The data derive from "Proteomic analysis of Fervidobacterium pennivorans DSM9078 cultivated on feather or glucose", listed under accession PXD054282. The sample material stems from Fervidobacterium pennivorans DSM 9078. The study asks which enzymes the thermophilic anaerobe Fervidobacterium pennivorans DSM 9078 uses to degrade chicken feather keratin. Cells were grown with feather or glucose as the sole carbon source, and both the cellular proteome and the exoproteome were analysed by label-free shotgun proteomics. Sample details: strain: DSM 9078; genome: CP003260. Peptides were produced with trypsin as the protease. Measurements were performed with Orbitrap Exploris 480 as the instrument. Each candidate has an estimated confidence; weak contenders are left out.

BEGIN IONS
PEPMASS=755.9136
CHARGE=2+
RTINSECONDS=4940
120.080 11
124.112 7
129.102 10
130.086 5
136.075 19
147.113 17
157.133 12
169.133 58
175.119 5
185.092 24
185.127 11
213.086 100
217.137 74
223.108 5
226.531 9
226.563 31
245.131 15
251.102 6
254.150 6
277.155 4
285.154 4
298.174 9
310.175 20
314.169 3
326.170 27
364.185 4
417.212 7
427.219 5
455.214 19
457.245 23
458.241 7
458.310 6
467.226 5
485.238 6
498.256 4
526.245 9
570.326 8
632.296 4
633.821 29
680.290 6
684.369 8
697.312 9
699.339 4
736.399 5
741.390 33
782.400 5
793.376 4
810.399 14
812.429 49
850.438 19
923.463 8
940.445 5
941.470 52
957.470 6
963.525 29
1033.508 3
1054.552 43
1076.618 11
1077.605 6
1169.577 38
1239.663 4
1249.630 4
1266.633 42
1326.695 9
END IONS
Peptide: AISYIINYDAVIR - strong, 90%
PTMs: none
Calculated mass: 1509.8191 Da
Precursor error: -4.3 ppm
Intensity explained: 14%
Protein: ABC-type dipeptide transport system, periplasmic component (Ferpe_2007, H9UEW1)
Protein positions: 376-388
Protein's organism: Fervidobacterium pennivorans
Annotated peaks:
175.119  y(1)
458.310  y(4)
736.399  y(6)
850.438  y(7)
963.525  y(8)
1076.618  y(9)
1239.663  y(10)
1326.695  y(11)
185.127  b(2)
254.150  b(3)-18
417.212  b(4)-18
157.133  a(2)
136.075  imm. Y